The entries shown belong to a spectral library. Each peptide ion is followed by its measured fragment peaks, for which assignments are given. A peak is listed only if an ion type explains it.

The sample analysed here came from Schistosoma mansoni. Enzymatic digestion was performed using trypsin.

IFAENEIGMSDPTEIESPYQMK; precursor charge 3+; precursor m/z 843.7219
[
181.097/0.185 "internal PT-H2O"
185.092/0.036 "internal SP"
189.069/0.045 "internal GM"
199.108/0.098 "internal PT"
213.087/0.092 "internal DP"
217.082/0.035 "internal ES"
233.165/0.252 "a2"
243.135/0.041 "internal EI"
244.093/0.107 "internal EN"
261.124/0.051 "y2-NH3"
261.160/0.211 "b2"
278.153/0.160 "y2"
310.140/0.139 "internal PTE-H2O"
315.130/0.043 "internal AEN"
328.151/0.172 "internal PTE"
332.196/0.072 "b3"
348.156/0.065 "internal FAE"
357.178/0.109 "internal NEI"
388.201/0.102 "y3-H2O"
389.182/0.470 "y3-NH3"
406.212/0.129 "y3"
441.236/0.038 "internal PTEI"
444.173/0.036 "internal AENE"
461.238/0.118 "b4"
462.201/0.056 "internal FAEN"
476.215/0.107 "internal SPYQ"
558.257/0.050 "b5-NH3"
569.279/0.084 "y4"
649.306/0.063 "y5-NH3"
666.329/0.870 "y5"
687.301/0.201 "b6-NH3"
704.323/0.276 "b6"
735.352/0.036 "y6-H2O"
753.359/1.000 "y6"
800.383/0.043 "b7-NH3"
817.408/0.151 "b7"
857.399/0.052 "b8-NH3"
864.390/0.135 "y7-H2O"
874.427/0.064 "b8"
882.403/0.807 "y7"
995.488/0.648 "y8"
1124.528/0.183 "y9"
1225.576/0.116 "y10"
1304.609/0.087 "y11-H2O"
1322.628/0.141 "y11"
]
Probability correct: 0.99